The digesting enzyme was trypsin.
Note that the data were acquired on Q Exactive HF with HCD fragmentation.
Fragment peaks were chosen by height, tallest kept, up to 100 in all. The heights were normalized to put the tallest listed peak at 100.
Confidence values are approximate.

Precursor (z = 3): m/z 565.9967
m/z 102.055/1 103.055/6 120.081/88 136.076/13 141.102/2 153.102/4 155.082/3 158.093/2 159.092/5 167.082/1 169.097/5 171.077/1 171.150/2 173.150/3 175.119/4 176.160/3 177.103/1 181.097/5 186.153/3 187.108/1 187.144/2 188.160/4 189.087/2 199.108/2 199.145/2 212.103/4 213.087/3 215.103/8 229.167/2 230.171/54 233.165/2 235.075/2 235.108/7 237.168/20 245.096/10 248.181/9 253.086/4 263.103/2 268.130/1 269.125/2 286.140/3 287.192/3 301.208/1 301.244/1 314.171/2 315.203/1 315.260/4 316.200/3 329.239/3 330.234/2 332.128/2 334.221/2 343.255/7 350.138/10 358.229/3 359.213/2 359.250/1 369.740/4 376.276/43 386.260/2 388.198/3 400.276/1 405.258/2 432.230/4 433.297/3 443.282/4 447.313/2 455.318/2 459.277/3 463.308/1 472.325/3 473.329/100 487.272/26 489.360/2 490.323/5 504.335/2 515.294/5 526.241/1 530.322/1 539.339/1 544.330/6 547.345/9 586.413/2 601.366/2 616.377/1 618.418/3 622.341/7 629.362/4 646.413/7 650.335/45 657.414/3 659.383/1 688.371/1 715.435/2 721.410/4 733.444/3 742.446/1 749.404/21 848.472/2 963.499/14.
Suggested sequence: (+229.16)-GAEYVVDFLPK(+229.16) - 99%
Formula: C75[13C]8H128N14[15N]2O21; Calculated monoisotopic mass: 1694.9649 Da; Explained intensity: 68%; Bond coverage: 10 of 10; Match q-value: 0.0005; Observed mass: 1694.968 Da; Stretches of unproven order: none
Peak identities: y2 (473.329), Imm-F (120.081), whole tag (230.171), b4 (650.335), y1 (376.276), b3 (487.272), b5 (749.404), y2++ (237.168), b7 (963.499), Imm-Y (136.076), int. VD (215.103), a4 (622.341), int. DF-CO (235.108), a5 (721.410), b2 (358.229), a3 (459.277), b1 (287.192), y2-H2O (455.318), int. DF (263.103), y3 (586.413), b6 (848.472), a2 (330.234), int. VV-CO (171.150), int. VVD (314.171), int. VV (199.145), Imm-E (102.055), y1-NH3 (359.250), int. VD-CO (187.108)